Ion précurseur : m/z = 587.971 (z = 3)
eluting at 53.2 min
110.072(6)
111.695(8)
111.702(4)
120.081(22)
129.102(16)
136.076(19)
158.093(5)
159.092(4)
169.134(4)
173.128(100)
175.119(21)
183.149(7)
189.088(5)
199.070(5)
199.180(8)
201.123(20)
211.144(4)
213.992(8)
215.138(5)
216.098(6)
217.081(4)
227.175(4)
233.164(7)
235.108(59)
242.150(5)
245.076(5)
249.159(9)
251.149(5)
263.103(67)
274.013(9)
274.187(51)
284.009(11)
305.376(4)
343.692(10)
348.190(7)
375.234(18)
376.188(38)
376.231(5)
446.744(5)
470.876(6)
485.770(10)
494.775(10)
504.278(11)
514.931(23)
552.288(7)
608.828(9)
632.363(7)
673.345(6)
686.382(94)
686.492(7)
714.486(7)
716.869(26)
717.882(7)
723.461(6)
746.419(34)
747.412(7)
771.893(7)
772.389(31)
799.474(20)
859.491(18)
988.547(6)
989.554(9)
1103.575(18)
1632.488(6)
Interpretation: SLQSELDEINKELSR at M+1
Confidence in the match: 90%
Modifications: none
Theoretical neutral mass: 1759.8952 Da
Explained intensity: 38%
Backbone bonds with an ion: 12 of 14
Protein's organism: Homo sapiens
Measured neutral mass: 1760.891 Da (M+1 peak)
Explained peaks: 158.093 y(1)-NH3, 173.128 a(2), 175.119 y(1), 201.123 b(2), 375.234 y(3), 485.770 y(8)-H2O++, 494.775 y(8)++, 504.278 y(4), 552.288 y(9)++, 608.828 y(10)++, 632.363 y(5), 673.345 y(11)++, 716.869 y(12)++, 746.419 y(6), 771.893 y(13)-H2O++, 772.389 y(13)-NH3++, 859.491 y(7), 988.547 y(8), 989.554 y(8) isotope, 1103.575 y(9)

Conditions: Source organism: Homo sapiens. Proteolytic enzyme: trypsin. The experiment used HCD for fragmentation.